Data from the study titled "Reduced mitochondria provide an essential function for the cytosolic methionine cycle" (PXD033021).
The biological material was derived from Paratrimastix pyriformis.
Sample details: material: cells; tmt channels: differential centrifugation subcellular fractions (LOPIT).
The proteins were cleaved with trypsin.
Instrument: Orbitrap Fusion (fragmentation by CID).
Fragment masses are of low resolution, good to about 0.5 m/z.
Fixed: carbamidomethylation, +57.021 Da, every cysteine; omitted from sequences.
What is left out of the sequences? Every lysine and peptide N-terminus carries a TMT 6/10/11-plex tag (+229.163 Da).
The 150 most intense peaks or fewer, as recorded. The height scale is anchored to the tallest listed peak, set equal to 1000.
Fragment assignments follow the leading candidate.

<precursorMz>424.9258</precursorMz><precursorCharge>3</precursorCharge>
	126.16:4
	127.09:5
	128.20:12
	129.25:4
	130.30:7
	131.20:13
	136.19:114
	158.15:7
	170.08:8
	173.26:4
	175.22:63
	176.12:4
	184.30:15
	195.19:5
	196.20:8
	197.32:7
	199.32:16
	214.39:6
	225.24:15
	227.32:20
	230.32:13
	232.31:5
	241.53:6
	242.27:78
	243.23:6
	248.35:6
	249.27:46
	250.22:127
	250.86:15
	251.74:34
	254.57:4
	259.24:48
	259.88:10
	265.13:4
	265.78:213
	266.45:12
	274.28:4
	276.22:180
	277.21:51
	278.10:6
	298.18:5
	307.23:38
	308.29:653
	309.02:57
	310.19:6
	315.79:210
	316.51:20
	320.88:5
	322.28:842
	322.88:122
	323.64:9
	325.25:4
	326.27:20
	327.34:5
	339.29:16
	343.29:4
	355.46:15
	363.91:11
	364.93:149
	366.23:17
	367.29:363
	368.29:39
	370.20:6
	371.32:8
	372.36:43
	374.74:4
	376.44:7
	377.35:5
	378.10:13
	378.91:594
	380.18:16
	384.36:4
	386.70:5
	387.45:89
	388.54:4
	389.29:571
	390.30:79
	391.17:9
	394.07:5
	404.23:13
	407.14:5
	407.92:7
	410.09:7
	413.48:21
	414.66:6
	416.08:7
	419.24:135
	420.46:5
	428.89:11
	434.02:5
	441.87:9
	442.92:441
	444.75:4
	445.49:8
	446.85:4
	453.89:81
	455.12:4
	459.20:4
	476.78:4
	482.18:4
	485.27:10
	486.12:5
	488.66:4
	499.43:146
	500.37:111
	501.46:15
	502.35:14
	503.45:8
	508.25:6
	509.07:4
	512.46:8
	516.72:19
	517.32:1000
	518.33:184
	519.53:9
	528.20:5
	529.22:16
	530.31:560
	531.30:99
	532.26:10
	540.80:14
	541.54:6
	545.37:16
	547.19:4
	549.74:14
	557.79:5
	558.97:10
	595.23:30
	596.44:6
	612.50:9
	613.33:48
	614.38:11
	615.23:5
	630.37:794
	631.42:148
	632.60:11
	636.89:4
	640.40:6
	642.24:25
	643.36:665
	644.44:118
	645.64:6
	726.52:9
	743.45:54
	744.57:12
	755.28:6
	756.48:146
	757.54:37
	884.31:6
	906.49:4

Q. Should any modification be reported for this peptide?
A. No, none.

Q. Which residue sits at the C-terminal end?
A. Arginine [R].

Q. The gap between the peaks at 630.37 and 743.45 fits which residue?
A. The gap comes to 113.08. The residue that fits is leucine or isoleucine (L/I), residue mass 113.08.

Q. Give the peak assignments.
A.
ion	m/z
y1 +R	175.22
y2 +T	276.22
y3 +L	389.29
y4 +Q	517.32
y5 +L	630.37
y5^2+	315.79
y6 +L	743.45
y7^2+ +Y	453.89
b1 +H	367.29
b2 +Y	530.31
b2^2+	265.78
b3 +L	643.36
b3^2+	322.28
b4 +L	756.48
b4^2+	378.91
b5^2+ +Q	442.92
b6^2+ +L	499.43
y4-H2O^2+	250.22
precursor-H2O^3+	419.24
immonium Y	136.19
b1 isotope	368.29
y3 isotope	390.30
y4 isotope	518.33
b2 isotope	531.30
y5 isotope	631.42
b3 isotope	644.44
y6 isotope	744.57
b4 isotope	757.54

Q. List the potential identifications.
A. HYLLQLTR
Assignment confidence: confident

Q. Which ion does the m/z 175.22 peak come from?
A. m/z 175.22 is identified as y1, representing the last residue (R), charge 1+.

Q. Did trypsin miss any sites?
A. None.